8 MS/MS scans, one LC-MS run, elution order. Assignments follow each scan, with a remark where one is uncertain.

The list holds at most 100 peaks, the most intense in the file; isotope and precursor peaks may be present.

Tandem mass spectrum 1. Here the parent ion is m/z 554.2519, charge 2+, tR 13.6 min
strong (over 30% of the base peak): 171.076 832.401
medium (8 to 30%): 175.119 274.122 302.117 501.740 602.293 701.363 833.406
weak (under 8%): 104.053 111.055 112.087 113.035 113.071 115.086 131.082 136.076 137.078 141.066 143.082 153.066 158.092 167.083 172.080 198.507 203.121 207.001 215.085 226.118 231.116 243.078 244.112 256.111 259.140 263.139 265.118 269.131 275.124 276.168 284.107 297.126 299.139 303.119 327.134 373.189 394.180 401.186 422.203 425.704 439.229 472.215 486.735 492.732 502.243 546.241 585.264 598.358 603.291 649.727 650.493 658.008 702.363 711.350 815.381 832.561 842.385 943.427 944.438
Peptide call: not identified

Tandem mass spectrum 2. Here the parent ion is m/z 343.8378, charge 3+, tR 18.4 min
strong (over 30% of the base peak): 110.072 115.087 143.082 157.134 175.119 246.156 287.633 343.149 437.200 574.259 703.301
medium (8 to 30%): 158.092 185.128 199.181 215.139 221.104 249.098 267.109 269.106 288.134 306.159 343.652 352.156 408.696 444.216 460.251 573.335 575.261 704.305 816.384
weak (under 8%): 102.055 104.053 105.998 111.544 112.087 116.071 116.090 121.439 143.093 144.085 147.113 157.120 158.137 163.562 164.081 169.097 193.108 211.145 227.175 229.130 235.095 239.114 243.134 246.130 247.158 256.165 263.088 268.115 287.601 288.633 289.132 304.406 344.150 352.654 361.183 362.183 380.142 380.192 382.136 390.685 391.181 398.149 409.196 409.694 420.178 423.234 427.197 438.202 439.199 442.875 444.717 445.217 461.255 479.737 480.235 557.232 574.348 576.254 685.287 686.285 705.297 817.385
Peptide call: no reliable match

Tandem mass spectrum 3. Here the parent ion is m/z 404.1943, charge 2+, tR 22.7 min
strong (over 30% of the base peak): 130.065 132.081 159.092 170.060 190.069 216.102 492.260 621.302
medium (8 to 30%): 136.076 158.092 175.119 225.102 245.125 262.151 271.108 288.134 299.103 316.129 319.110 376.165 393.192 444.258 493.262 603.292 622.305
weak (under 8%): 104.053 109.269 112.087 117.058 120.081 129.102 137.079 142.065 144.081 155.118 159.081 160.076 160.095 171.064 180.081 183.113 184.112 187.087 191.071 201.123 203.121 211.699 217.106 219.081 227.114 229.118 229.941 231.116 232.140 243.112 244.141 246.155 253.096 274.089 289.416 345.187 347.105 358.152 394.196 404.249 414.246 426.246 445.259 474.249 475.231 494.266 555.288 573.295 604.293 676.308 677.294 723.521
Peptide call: unidentified

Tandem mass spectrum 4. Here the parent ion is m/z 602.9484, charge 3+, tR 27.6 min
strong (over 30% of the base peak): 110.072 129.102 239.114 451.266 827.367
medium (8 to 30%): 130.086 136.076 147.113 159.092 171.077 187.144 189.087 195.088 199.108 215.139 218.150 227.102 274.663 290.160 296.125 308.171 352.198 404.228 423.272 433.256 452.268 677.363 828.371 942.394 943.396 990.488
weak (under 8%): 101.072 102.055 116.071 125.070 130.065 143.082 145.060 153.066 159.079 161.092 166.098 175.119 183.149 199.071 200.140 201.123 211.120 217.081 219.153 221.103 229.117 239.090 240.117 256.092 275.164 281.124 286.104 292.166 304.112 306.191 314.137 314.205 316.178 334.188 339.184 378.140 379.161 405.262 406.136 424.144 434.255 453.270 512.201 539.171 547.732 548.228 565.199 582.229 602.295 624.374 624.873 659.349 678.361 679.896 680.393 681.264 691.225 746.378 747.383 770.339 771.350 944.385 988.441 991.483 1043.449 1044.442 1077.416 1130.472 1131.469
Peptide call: unidentified

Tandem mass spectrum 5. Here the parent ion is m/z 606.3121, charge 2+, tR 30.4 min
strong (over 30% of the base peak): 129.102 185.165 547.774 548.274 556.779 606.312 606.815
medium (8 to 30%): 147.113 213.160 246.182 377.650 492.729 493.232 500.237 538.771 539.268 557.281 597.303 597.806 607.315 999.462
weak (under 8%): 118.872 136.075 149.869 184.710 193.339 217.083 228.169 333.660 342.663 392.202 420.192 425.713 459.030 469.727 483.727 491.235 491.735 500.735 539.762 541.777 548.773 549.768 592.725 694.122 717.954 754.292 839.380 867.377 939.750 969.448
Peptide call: unassigned

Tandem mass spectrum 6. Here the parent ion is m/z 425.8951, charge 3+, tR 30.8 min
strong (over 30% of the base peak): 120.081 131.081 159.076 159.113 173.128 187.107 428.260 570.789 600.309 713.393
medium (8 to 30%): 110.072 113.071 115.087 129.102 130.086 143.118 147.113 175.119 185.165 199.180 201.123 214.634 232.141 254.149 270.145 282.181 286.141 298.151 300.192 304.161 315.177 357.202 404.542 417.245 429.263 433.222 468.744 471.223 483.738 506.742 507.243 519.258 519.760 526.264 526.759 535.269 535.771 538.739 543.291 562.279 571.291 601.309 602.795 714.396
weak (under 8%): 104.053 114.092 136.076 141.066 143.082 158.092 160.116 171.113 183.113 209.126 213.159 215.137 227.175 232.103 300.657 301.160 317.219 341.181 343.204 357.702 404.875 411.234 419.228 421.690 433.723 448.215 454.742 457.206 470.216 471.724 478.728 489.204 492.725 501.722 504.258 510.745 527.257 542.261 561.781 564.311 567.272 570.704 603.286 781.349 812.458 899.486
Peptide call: no confident match

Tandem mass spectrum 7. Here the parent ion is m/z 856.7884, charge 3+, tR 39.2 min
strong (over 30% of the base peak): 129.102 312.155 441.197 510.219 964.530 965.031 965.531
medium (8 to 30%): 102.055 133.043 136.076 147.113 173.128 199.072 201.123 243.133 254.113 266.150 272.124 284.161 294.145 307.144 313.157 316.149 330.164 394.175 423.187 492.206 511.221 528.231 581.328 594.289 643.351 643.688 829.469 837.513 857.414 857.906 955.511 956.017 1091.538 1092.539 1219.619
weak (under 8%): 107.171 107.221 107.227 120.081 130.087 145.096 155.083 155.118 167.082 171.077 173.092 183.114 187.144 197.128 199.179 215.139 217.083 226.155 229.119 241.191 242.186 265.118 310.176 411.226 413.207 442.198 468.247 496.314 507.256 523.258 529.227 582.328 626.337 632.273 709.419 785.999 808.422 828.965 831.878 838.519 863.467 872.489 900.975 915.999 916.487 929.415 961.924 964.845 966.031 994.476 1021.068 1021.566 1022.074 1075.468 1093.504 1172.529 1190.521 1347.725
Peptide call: unidentified

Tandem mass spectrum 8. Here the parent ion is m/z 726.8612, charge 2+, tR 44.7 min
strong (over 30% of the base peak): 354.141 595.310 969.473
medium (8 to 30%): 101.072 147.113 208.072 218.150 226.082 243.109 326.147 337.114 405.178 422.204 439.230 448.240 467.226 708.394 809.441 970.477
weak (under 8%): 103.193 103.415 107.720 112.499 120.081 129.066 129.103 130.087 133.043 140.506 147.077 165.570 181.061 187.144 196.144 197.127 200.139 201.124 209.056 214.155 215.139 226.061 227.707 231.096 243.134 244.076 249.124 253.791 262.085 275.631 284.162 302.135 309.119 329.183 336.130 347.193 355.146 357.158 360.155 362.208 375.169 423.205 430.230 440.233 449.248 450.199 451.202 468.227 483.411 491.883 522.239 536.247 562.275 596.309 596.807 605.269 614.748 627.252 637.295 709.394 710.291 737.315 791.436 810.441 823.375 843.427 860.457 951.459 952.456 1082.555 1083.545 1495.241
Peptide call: unassigned

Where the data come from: The analysed material came from Salmo salar. Recorded for this sample: material: blood serum. Digestion was done with trypsin. The instrument in this experiment was Q Exactive; ions were fragmented by HCD.